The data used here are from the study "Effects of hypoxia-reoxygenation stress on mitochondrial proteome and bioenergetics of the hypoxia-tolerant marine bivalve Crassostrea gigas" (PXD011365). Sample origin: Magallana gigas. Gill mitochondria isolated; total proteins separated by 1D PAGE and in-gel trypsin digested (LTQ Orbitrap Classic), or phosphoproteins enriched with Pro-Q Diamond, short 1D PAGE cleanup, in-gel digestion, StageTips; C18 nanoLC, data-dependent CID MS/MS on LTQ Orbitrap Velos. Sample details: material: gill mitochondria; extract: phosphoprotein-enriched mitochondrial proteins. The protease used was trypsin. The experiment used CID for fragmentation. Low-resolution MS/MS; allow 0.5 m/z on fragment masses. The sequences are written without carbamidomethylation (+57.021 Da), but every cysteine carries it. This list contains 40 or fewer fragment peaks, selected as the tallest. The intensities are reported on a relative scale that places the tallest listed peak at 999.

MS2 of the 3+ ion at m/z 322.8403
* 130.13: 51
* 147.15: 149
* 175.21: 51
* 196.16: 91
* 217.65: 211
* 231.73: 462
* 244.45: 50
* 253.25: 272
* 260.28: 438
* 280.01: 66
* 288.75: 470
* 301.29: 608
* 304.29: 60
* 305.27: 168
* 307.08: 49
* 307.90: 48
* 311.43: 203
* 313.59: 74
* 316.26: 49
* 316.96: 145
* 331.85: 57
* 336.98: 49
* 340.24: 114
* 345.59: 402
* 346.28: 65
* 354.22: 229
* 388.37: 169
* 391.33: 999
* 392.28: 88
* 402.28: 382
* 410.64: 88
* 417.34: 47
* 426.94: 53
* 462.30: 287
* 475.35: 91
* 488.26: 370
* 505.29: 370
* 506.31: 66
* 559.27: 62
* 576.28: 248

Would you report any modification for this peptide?
No, none.

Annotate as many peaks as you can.
| m/z | ion |
|---|---|
| 147.15 | y1 +K |
| 260.28 | y2 +I |
| 391.33 | y3 +M |
| 505.29 | y4 +N |
| 253.25 | y4 2+ |
| 462.30 | b4 |
| 231.73 | b4 2+ |
| 354.22 | b6 2+ +NM |
| 130.13 | y1-NH3 |
| 196.16 | b3 2+ or y3 2+ |
| 288.75 | y5 2+ or b5 2+ |
| 410.64 | b7 2+ or y7-H2O 2+ |
| 576.28 | b5 or y5 |
| 316.96 | parent-H2O 3+ |
| 392.28 | y3 13C |
| 506.31 | y4 13C |

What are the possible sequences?
KDFANMIK - 99%

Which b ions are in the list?
b4 and b6.